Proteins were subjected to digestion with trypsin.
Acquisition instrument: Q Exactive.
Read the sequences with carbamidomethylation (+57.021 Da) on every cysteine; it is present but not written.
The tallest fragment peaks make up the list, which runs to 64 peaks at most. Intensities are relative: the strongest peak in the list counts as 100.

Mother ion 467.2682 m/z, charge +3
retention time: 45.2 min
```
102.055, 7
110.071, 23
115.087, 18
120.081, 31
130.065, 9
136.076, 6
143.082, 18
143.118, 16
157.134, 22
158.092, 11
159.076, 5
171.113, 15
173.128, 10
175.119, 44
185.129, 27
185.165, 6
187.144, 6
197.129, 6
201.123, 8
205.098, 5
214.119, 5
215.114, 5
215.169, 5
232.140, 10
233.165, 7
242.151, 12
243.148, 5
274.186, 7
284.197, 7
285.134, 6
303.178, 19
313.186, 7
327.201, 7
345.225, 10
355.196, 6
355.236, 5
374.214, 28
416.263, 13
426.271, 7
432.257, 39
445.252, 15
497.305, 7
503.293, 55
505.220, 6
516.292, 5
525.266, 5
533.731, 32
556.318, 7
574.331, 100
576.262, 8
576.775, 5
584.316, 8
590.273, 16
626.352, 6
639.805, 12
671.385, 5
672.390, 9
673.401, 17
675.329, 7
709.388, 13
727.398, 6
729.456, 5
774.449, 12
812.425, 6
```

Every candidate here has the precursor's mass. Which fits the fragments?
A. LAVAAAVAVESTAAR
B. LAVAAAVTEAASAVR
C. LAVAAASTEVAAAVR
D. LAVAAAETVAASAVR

Answer D: LAVAAAETVAASAVR.

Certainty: confident, 99%
What each peak is:
102.055 imm(E)
115.087 int. AA-CO
143.082 int. AA
143.118 int. AV-CO
157.134 a2
158.092 y1-NH3
159.076 int. AS
171.113 int. AV
173.128 int. TV-CO
175.119 y1
185.129 b2
201.123 int. TV
214.119 int. AAA
242.151 int. AVA
243.148 y5-H2O++
274.186 y2
284.197 b3
313.186 int. AVAA
345.225 y3
355.236 b4
426.271 b5
432.257 y4
497.305 b6
503.293 y5
556.318 y6-H2O
574.331 y6
626.352 b7
673.401 y7
709.388 b8-H2O
727.398 b8
774.449 y8